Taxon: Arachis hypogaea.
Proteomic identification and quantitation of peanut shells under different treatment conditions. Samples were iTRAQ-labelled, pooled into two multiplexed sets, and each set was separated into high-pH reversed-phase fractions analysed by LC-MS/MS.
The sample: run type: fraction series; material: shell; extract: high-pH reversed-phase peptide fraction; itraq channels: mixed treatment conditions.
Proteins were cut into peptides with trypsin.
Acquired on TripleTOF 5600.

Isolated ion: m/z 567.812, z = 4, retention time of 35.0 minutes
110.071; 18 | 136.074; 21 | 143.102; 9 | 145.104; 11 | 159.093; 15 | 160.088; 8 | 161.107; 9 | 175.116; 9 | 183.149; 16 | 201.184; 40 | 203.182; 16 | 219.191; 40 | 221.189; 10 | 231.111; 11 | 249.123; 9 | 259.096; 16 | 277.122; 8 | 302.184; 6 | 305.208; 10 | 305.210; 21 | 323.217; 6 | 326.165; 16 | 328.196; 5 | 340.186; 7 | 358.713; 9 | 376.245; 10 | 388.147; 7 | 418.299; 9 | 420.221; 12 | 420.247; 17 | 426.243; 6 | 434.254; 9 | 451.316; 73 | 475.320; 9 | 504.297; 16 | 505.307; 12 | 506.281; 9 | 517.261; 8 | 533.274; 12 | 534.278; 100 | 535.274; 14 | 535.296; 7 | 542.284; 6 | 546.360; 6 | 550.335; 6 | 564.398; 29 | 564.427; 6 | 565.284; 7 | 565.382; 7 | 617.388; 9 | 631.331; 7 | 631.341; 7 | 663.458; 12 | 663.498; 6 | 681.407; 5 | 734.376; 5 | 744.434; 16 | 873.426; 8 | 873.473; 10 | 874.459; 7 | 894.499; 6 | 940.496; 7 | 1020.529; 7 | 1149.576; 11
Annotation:
* 534.278 = b2
* 451.316 = y1
* 564.398 = y2
* 305.210 = intact tag
* 420.247 = b1
* 744.434 = b4
* 535.274 = b2 M+1
* 663.458 = y3
* 1149.576 = b7
* 873.473 = b5
* 475.320 = y6²⁺
* 506.281 = a2
* 517.261 = b2-NH3
* 631.331 = b3
* 1020.529 = b6
* 340.186 = internal-PIE
Likeliest peptide: [iTRAQ8plex]-DNPIEFELGTGQVIK[iTRAQ8plex]
Estimated confidence: high
Formula: C88[13C]14H166N24[15N]2O31 | Explained intensity: 40% | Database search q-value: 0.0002 | Neutral mass: 2267.219 Da | Order taken from the database: L8-G9, T10-Q12